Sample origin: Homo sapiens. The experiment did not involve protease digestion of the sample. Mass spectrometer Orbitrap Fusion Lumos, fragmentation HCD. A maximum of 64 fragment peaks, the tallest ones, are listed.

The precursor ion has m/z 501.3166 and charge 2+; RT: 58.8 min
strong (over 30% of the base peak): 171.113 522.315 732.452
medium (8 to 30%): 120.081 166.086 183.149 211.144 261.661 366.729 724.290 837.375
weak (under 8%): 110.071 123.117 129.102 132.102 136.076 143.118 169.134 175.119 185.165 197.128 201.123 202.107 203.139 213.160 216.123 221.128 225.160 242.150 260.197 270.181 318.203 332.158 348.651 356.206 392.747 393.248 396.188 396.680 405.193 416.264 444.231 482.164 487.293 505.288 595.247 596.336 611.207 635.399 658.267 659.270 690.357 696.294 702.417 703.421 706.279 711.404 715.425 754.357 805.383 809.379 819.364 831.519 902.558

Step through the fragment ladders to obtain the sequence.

Given a precursor m/z of 501.3166 and a charge of 2+, the neutral mass equals 1000.619 Da.

From the C-terminus, the y series, with water plus one proton (19.018) as its origin:
y1 175.119: +156.101 = R
y 522.315: +347.196 = a gap, left open
y 635.399: +113.084 = L/I
y 732.452: +97.053 = P
y 831.519: +99.067 = V
y 902.558: +71.039 = A
Difference between MH+ and the last y ion: 99.07 = V

Starting from a proton (1.007), the b series reads from the N-terminus:
b2 171.113: +170.106 = possibly A + V, or G + L/I (order not shown)
b3 270.181: +99.068 = V

From these steps alone: VAVPL[347.196 Da]R. Read L as L or I.

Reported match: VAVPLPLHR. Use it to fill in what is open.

347.196 = PLH (calculated 347.196)
Calculated mass 1000.618 Da; observed 1000.619 Da.

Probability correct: 0.99
Fragment ions:
ion	m/z
y6	732.452
y4	522.315
b2	171.113
y6²⁺	366.729
PL-CO internal	183.149
PL internal	211.144
y4²⁺	261.661
a2	143.118
y7	831.519
y5	635.399
y7²⁺	416.264
b3	270.181
y1	175.119
y8	902.558
VP internal	197.128
y6-NH3	715.425
y4-NH3	505.288
y5²⁺	318.203
VP-CO internal	169.134
immonium H	110.071